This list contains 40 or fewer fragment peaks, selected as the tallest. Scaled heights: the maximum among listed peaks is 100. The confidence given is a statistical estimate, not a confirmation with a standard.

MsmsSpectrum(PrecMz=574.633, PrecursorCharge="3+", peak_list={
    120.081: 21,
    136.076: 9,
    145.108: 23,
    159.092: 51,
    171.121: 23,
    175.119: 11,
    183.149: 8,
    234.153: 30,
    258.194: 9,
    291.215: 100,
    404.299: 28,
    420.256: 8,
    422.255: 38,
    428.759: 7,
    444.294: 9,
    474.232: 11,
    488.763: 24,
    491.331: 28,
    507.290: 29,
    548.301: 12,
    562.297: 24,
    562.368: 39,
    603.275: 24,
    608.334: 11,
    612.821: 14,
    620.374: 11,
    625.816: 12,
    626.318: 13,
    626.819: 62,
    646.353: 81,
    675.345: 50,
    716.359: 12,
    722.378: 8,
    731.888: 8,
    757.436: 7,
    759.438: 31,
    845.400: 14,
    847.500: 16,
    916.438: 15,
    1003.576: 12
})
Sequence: [iTRAQ4plex]-DVDEIEAWISEK[iTRAQ4plex] (confidence 99%)
Elemental formula: C71[13C]6H120N16[15N]2O26
Theoretical neutral mass: 1720.8763 Da
Share of listed intensity explained: 32%
Protein: Spectrin alpha chain, non-erythrocytic 1 (Sptan1, P16546)
Position in protein: 1559-1570
Measured neutral mass: 1720.877 Da
Order not shown by the fragments: V2-D3
Assignments:
y1 291.215
y2 420.256
y3 507.290
y4 620.374
y11++ 731.888
b3 474.232
b4 603.275
b5 716.359
b6 845.400
b7 916.438
imm. W 159.092
cleaved tag 145.108

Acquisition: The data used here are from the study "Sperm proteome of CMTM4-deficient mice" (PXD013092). organism=Mus musculus. Sample conditions: material: sperm; itraq mix: Cmtm4 knockout and wild type. Enzyme used for proteolysis: trypsin. Measurements were performed with Q Exactive as the instrument.